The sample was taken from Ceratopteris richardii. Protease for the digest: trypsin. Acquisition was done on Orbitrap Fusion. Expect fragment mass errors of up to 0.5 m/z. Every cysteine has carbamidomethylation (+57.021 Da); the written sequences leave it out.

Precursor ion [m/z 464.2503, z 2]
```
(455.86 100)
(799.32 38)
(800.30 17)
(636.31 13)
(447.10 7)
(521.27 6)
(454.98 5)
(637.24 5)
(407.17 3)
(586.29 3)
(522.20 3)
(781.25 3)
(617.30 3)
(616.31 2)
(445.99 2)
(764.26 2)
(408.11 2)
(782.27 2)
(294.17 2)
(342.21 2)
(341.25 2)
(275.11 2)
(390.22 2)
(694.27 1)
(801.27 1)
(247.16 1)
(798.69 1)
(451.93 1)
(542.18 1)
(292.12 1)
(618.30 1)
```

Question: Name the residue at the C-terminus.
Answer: K = lysine.

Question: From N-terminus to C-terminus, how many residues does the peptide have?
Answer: Peptide length = 7 residues.

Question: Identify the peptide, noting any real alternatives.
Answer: KYDLNFK
Match probability: 0.99

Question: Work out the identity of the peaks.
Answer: 294.17 y2 +FK, 521.27 y4 +LN, 636.31 y5 +D, 799.32 y6 +Y, 407.17 b3 +KYD, 616.31 b5-H2O, 617.30 b5-NH3, 764.26 b6-NH3, 637.24 y5 isotope, 800.30 y6 isotope

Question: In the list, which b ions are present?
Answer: b3.